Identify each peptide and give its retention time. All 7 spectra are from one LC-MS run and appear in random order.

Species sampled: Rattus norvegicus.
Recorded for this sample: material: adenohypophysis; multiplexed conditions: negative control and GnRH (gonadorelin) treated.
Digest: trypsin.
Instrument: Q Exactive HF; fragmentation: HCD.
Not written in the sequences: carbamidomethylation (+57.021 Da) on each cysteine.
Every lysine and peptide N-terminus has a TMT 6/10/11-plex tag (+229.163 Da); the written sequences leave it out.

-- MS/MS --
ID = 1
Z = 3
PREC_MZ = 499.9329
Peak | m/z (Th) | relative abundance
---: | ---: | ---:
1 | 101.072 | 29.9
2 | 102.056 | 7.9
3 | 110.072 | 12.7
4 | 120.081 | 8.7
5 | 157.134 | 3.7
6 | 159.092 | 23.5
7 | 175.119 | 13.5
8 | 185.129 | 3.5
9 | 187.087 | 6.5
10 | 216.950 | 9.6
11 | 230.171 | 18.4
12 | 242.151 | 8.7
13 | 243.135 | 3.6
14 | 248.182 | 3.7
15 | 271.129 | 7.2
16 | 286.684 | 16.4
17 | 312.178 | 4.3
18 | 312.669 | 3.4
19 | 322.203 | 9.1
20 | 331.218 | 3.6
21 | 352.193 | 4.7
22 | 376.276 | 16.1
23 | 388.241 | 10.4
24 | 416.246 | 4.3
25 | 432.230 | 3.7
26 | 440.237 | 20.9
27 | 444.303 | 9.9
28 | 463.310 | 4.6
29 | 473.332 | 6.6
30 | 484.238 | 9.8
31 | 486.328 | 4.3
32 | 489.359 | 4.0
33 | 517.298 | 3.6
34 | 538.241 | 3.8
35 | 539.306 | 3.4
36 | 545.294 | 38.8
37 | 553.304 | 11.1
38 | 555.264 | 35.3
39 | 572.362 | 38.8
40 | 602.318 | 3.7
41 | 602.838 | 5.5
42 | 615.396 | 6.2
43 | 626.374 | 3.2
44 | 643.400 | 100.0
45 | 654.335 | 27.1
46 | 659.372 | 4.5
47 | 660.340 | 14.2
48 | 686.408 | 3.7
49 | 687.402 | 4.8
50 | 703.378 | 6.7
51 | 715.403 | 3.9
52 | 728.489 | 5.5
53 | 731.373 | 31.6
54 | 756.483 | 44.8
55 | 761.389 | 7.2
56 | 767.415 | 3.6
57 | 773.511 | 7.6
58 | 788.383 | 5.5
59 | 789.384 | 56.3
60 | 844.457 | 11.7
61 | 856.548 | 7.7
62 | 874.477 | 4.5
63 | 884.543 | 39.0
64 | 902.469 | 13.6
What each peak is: 101.072 = immonium Q; 102.056 = immonium E; 110.072 = immonium H; 159.092 = immonium W; 175.119 = y(1); 230.171 = cleaved tag; 312.178 = y(2); 416.246 = b(1); 440.237 = y(3); 517.298 = a(2); 538.241 = y(4)-NH3; 545.294 = b(2); 555.264 = y(4); 654.335 = y(5); 703.378 = a(3); 731.373 = b(3); 767.415 = y(6); 844.457 = b(4)
Proposed peptide: WEWLVN(deam)QHR
Reliability: very high
RT (min): 45.2

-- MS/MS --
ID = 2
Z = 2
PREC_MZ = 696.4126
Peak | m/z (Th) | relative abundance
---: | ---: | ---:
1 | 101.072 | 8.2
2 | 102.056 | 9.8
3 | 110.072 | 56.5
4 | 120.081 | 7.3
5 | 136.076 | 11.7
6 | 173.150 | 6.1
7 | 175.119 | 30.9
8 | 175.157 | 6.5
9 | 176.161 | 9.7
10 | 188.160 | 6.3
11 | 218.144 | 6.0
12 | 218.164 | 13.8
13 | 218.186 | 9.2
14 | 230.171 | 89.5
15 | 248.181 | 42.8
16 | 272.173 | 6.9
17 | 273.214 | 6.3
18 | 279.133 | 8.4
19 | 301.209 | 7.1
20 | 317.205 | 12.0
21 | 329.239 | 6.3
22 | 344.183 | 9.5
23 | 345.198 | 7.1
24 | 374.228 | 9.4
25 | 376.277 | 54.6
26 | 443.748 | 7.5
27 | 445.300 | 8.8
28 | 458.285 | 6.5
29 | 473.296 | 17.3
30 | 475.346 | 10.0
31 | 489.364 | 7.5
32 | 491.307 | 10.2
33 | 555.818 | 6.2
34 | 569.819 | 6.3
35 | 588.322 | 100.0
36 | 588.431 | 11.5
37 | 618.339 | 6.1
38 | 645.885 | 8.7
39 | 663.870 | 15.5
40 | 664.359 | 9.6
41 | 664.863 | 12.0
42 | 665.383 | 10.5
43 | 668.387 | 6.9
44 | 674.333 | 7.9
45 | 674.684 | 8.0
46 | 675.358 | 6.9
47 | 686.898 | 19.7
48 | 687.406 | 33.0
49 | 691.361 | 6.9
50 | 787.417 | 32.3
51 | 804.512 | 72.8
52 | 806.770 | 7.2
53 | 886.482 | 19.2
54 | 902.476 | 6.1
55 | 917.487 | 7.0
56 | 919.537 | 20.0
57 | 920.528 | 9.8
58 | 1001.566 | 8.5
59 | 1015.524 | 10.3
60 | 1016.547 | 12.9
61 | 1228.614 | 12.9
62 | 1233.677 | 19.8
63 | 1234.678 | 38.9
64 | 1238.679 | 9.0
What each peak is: 102.056 = immonium E; 230.171 = cleaved tag; 317.205 = b(1); 374.228 = b(2); 376.277 = y(1); 445.300 = a(3); 473.296 = b(3); 475.346 = y(2); 588.322 = b(4); 588.431 = y(3); 675.358 = b(5); 687.406 = parent-H2O++; 804.512 = y(5); 917.487 = b(7); 919.537 = y(6); 1001.566 = y(7)-NH3; 1016.547 = b(8)
Proposed peptide: SGVN(deam)SELVK
Reliability: very high
RT (min): 28.2

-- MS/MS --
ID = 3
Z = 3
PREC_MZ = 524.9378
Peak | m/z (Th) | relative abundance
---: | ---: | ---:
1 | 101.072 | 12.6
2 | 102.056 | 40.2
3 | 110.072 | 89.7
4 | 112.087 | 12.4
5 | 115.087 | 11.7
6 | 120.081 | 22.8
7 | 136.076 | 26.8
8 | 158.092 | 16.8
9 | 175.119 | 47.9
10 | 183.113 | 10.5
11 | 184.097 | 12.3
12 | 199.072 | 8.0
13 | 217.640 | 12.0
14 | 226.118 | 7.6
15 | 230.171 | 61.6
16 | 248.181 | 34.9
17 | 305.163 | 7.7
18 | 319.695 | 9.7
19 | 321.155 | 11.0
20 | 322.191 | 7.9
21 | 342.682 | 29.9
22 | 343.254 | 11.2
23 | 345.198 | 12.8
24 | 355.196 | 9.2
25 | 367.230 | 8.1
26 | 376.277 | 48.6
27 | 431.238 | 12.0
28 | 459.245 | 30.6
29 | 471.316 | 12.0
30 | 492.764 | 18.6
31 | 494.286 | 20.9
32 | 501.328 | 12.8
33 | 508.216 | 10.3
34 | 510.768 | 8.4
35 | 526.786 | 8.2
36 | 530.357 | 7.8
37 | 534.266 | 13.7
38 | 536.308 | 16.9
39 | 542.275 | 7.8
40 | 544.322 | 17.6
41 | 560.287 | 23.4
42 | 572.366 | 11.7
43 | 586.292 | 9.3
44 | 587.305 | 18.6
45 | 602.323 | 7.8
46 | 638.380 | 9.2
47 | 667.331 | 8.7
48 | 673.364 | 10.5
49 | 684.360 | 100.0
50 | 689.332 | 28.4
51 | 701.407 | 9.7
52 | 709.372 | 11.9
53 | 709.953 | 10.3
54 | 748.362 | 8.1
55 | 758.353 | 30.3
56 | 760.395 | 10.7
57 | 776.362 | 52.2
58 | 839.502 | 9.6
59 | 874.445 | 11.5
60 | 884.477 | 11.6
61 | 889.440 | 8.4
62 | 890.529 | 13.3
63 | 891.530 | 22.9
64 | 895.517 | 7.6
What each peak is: 101.072 = immonium Q; 102.056 = immonium E; 110.072 = immonium H; 112.087 = immonium R-NH3; 120.081 = immonium F; 158.092 = y(1)-NH3; 175.119 = y(1); 226.118 = int. PQ; 230.171 = cleaved tag; 305.163 = y(2)-NH3; 322.191 = y(2); 342.682 = y(5)++; 345.198 = b(1); 459.245 = b(2); 542.275 = b(3)-H2O; 560.287 = b(3); 587.305 = y(4); 667.331 = y(5)-NH3; 684.360 = y(5); 689.332 = b(4); 758.353 = b(5)-H2O; 776.362 = b(5); 884.477 = y(7); 889.440 = b(6)
Proposed peptide: N(deam)NTESLPQHFR
Reliability: very high
RT (min): 21.7

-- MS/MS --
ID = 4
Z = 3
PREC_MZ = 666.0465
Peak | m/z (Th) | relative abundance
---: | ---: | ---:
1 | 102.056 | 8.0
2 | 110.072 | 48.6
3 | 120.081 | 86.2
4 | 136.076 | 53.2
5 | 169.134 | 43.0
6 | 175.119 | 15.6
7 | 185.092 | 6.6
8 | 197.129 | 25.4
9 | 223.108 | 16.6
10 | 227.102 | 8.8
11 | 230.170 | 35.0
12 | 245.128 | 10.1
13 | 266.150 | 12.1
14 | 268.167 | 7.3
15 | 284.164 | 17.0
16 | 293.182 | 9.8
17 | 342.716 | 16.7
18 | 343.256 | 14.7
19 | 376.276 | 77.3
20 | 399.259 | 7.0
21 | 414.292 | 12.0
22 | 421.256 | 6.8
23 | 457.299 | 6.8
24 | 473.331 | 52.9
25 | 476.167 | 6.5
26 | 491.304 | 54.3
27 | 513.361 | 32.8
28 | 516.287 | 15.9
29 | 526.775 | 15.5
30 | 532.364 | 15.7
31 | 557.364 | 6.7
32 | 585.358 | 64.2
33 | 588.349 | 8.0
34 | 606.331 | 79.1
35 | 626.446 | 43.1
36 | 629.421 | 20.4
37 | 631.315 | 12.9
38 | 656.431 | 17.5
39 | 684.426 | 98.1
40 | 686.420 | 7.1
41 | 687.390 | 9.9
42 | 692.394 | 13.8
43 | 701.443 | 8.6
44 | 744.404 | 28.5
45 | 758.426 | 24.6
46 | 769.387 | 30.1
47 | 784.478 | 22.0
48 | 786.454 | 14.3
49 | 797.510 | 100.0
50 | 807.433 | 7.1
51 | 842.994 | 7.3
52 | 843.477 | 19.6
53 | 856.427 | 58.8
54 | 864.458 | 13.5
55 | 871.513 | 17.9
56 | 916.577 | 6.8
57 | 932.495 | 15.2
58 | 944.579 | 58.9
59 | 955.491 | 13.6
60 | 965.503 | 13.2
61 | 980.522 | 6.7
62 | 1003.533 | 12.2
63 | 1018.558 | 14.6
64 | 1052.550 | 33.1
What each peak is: 120.081 = immonium F; 136.076 = immonium Y; 169.134 = int. PV-CO; 197.129 = int. PV; 230.170 = cleaved tag; 245.128 = int. FP; 266.150 = int. PVS-H2O; 284.164 = int. PVS; 343.256 = b(1); 376.276 = y(1); 457.299 = b(2); 491.304 = y(2); 526.775 = y(7)++; 557.364 = a(3); 585.358 = b(3); 606.331 = y(3); 656.431 = a(4); 684.426 = b(4); 797.510 = b(5); 856.427 = y(5); 944.579 = b(6); 955.491 = y(6); 1052.550 = y(7)
Proposed peptide: LNQVIFPVSYN(deam)DK
Reliability: very high
RT (min): 48.6

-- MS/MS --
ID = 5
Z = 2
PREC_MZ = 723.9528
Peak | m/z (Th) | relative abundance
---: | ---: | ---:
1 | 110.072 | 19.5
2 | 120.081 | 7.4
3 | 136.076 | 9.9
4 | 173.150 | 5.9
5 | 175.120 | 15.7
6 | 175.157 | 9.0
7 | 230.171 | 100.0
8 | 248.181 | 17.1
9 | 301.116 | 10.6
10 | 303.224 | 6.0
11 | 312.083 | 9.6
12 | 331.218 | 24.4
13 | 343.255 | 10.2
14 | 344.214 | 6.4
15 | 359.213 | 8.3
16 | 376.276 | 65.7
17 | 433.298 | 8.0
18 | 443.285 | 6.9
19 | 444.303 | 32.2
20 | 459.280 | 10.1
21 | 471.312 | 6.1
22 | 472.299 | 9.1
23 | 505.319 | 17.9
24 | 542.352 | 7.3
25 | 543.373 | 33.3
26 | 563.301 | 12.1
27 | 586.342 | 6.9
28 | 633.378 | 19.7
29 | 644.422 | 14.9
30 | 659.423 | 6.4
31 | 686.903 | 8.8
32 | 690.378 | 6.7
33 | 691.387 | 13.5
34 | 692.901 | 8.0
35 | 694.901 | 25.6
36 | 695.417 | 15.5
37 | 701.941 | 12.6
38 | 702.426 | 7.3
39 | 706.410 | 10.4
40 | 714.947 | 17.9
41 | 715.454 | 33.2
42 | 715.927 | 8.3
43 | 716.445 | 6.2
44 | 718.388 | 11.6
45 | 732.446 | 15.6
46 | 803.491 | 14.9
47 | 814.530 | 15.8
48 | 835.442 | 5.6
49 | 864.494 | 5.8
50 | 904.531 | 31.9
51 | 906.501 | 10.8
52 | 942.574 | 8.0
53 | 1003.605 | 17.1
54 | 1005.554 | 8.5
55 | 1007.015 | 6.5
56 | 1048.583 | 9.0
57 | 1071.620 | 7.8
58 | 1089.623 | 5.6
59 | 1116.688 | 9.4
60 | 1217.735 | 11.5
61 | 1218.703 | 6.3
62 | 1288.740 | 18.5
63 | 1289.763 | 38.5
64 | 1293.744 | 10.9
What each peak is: 230.171 = cleaved tag; 303.224 = a(1); 331.218 = b(1); 376.276 = y(1); 444.303 = b(2); 505.319 = y(2); 543.373 = b(3); 633.378 = y(3); 644.422 = b(4); 714.947 = parent-H2O++; 715.454 = b(5); 732.446 = y(4); 803.491 = y(5); 814.530 = b(6); 904.531 = y(6); 942.574 = b(7); 1003.605 = y(7); 1071.620 = b(8); 1116.688 = y(8)
Proposed peptide: TLVTAVQEK
Reliability: very high
RT (min): 33.9

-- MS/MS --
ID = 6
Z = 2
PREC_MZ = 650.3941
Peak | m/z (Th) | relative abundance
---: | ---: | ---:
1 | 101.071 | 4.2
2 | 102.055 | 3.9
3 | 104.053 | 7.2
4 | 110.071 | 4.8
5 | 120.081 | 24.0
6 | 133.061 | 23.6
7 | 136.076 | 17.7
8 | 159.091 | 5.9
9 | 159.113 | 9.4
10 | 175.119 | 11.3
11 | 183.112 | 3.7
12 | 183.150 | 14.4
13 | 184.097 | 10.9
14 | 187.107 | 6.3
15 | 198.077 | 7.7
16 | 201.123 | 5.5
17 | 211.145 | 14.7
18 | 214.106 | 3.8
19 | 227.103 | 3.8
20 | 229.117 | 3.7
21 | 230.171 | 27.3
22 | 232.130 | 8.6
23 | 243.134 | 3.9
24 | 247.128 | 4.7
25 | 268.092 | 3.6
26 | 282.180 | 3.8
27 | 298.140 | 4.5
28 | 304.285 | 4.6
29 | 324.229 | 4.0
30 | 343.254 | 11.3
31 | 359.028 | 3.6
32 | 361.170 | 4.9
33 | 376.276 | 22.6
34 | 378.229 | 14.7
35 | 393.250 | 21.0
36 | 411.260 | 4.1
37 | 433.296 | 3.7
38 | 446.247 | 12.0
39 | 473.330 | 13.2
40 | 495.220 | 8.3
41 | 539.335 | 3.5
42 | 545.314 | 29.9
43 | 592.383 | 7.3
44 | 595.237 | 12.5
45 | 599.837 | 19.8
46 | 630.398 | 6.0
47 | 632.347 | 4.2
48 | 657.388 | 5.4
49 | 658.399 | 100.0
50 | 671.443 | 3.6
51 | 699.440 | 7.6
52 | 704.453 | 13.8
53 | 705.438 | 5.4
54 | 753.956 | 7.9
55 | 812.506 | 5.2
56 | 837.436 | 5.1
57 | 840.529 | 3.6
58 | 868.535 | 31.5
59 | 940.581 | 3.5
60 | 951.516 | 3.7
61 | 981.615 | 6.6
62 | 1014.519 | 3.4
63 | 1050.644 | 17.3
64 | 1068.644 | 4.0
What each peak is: 133.061 = y(1); 230.171 = cleaved tag; 232.130 = y(2); 324.229 = int. IPL; 411.260 = int. PLLS; 446.247 = b(2); 545.314 = b(3); 658.399 = b(4); 868.535 = b(6); 981.615 = b(7); 1050.644 = b(8)-H2O; 1068.644 = b(8)
Proposed peptide: TDVIPLLSVN
Reliability: very high
RT (min): 52.2

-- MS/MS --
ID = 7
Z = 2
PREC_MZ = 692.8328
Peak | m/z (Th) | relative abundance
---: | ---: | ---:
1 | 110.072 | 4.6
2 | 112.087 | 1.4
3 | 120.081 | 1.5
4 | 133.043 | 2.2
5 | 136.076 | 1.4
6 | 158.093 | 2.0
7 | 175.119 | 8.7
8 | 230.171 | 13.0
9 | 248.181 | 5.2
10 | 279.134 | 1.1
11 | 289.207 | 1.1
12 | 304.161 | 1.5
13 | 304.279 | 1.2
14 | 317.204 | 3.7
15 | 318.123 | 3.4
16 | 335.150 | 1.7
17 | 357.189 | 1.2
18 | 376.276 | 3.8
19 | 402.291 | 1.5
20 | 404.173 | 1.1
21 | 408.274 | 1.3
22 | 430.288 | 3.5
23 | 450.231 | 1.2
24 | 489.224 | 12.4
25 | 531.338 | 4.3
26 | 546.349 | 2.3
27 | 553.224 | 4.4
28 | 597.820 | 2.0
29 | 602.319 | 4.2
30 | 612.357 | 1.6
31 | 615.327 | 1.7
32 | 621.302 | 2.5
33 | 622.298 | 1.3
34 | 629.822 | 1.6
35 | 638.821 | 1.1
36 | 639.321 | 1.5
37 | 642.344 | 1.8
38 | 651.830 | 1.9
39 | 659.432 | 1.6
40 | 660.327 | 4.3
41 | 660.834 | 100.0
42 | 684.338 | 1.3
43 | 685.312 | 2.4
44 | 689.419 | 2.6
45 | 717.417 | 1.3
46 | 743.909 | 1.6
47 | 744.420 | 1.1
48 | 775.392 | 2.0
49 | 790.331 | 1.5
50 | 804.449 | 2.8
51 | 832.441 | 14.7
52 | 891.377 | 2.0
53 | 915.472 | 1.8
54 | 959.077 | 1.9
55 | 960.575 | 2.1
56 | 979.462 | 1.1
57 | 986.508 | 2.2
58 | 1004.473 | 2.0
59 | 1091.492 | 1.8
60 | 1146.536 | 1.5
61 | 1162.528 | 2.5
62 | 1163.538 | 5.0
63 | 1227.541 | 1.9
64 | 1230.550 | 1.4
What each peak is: 112.087 = immonium R-NH3; 133.043 = immonium C(cam); 158.093 = y(1)-NH3; 175.119 = y(1); 230.171 = cleaved tag; 289.207 = a(1); 317.204 = b(1); 318.123 = y(2)-NH3; 335.150 = y(2); 402.291 = a(2); 430.288 = b(2); 489.224 = y(4)-CH4SO; 531.338 = b(3); 553.224 = y(4); 660.834 = parent-CH4SO++; 689.419 = a(4); 717.417 = b(4); 790.331 = y(6)-CH4SO; 804.449 = a(5); 832.441 = b(5); 891.377 = y(7)-CH4SO
Proposed peptide: SLTWDM(ox)ACR
Reliability: very high
RT (min): 30.1